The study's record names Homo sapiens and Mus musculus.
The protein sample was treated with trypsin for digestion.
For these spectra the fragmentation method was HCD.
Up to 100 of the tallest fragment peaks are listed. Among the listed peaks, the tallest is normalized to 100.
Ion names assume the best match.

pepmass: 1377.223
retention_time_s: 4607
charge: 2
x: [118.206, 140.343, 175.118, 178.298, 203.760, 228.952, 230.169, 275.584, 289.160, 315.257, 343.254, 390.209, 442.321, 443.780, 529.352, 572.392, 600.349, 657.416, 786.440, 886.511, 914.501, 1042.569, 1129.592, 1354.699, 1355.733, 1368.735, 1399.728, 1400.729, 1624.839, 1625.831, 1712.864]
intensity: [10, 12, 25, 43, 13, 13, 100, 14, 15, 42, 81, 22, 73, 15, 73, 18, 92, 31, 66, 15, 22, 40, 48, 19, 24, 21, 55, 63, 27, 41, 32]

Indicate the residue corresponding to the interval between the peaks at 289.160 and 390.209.
The interval measures 101.049 and matches threonine (T), residue mass 101.048.

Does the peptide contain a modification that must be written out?
Yes. Modification(s): a TMT 6/10/11-plex tag on the N-terminus.

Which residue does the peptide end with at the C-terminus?
Arginine [R].

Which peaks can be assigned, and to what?
m/z 175.118: y1 +R
m/z 289.160: y3 +GG
m/z 390.209: y4 +T
m/z 600.349: y6 +PI
m/z 1399.728: y14
m/z 1624.839: y16 +PQ
m/z 343.254: b1 +(+229.16)-I
m/z 442.321: b2 +V
m/z 529.352: b3 +S
m/z 657.416: b5 +AG
m/z 914.501: b7 +EQ
m/z 1042.569: b8 +Q
m/z 1129.592: b9 +S
m/z 1354.699: b11 +PQ
m/z 315.257: a1
m/z 886.511: a7
m/z 230.169: cleaved tag
m/z 1400.729: y14 iso1
m/z 1625.831: y16 iso1

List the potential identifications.
  (+229.16)-IVSAGEQQSPQPASSALSWPITGGR, almost certain

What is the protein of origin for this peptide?
Lethal(2) giant larvae protein homolog 1 (Llgl1, Q80Y17, Mus musculus), residues 411 to 435.

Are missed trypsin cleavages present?
None.